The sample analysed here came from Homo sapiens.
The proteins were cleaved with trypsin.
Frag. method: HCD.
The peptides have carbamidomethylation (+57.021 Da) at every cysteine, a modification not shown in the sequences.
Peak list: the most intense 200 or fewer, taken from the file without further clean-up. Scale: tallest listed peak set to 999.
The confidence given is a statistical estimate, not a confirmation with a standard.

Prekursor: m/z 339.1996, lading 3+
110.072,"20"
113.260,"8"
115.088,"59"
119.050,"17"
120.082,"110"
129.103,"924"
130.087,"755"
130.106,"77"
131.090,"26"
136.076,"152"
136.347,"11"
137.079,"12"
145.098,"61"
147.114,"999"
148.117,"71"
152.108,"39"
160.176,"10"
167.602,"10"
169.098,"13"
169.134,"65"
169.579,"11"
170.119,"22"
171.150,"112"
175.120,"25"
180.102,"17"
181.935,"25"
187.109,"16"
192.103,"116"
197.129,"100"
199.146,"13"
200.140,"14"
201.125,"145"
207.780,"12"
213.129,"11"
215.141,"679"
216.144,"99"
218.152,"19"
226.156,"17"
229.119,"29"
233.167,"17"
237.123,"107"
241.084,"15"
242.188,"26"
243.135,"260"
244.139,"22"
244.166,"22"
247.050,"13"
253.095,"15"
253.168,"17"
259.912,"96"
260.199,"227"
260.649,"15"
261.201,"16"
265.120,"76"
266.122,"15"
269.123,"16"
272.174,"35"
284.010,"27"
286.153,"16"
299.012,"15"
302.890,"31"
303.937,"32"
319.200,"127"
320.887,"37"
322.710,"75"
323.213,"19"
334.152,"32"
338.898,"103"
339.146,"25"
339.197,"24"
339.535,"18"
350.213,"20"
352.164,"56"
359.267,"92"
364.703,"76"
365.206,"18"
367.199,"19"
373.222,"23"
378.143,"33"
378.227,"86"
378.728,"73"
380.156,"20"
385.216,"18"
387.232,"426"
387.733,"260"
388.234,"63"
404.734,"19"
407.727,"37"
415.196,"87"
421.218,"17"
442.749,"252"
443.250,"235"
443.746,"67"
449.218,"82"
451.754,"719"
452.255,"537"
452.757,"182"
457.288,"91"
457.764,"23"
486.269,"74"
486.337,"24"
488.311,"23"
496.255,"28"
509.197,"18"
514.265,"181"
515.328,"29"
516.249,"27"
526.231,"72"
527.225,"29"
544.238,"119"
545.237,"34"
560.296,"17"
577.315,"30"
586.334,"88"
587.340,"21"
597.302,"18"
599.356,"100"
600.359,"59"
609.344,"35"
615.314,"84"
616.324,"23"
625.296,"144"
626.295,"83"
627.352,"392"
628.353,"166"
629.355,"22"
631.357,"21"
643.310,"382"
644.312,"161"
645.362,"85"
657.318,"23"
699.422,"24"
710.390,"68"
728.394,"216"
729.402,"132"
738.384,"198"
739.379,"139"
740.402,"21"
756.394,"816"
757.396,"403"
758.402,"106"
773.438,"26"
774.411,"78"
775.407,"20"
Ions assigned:
- y(1) +K, 147.11
- y(2) +L, 260.20
- y(3) +V, 359.27
- y(4) +E, 488.31
- y(5)^2+ +R, 322.71
- y(6)^2+ +E, 387.23
- y(7)^2+ +E, 451.75
- b(2) +LE, 243.14
- b(5) +ERE, 657.32
- b(6) +V, 756.39
- y(1)-H2O, 129.10
- y(1)-NH3, 130.09
- y(2)-H2O, 242.19
- y(6)-H2O^2+, 378.23
- y(7)-H2O^2+, 442.75
- b(6)-H2O, 738.38
- a(2), 215.14
- a(6), 728.39
- precursor^3+, 339.20
- int. EV-CO, 201.13
- int. EV, 229.12
- int. ER, 286.15
- int. EER, 415.20
- int. EREV, 514.27
- int. EERE, 544.24
- y(1)-H2O M+1, 130.11
- y(1)-NH3 M+1, 131.09
- y(1) M+1, 148.12
- a(2) M+1, 216.14
- b(2) M+1, 244.14
- y(2) M+1, 261.20
- y(5)^2+ M+1, 323.21
- precursor^3+ M+1, 339.54
- y(6)-H2O^2+ M+1, 378.73
- y(6)^2+ M+1, 387.73
- y(6)^2+ M+2, 388.23
- y(7)-H2O^2+ M+1, 443.25
- y(7)^2+ M+1, 452.26
- y(7)^2+ M+2, 452.76
- int. EERE M+1, 545.24
- a(6) M+1, 729.40
- b(6) M+1, 757.40
- b(6) M+2, 758.40
Putative peptide: LEEREVLK (99%)
Modifications: none; Formula: C44H78N12O15; Precursor mass error: +5.9 ppm; Cleavages seen: 7 of 7; Source protein: Bifunctional methylenetetrahydrofolate dehydrogenase/cyclohydrolase, mitochondrial (MTHFD2, P13995); Position in protein: 334-341; Species: Homo sapiens; Observed mass: 1014.577 Da